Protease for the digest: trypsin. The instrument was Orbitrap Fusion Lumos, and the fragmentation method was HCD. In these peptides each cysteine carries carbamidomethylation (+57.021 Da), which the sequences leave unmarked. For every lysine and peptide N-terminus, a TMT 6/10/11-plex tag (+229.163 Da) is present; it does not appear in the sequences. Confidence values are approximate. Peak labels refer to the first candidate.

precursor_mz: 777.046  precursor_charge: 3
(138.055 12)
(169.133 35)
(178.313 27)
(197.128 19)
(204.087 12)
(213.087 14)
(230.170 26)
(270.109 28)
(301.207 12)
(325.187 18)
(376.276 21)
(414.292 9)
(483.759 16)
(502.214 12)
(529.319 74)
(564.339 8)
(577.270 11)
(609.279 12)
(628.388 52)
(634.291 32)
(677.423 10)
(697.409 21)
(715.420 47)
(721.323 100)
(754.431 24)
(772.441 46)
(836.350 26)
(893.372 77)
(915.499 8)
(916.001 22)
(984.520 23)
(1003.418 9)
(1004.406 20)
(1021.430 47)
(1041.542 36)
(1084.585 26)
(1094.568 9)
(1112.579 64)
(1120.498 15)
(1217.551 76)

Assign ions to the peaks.
577.270	y7
634.291	y8 +G
721.323	y9 +S
836.350	y10 +N(deam)
893.372	y11 +G
1021.430	y12 +Q
1120.498	y13 +V
1217.551	y14 +P
609.279	y14^2+
301.207	b1 +A
414.292	b2 +I
529.319	b3 +D
628.388	b4 +V
715.420	b5 +S
772.441	b6 +G
984.520	b8 +PD
1041.542	b9 +G
1112.579	b10 +A
1003.418	y12-H2O
1004.406	y12-NH3
502.214	y12-H2O^2+
697.409	b5-H2O
754.431	b6-H2O
1094.568	b10-H2O
1084.585	a10
169.133	internal PV-CO
197.128	internal PV
213.087	internal PD
270.109	internal GPD
325.187	internal PVQ
230.170	whole tag

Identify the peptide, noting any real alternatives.
AIDVSGPDGAPVQGN(deam)SGGGSSGGR [very strong]

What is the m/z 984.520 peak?
At m/z 984.520: b8, corresponding to the first 8 residues (AIDVSGPD), charge 1+.

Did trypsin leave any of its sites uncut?
No.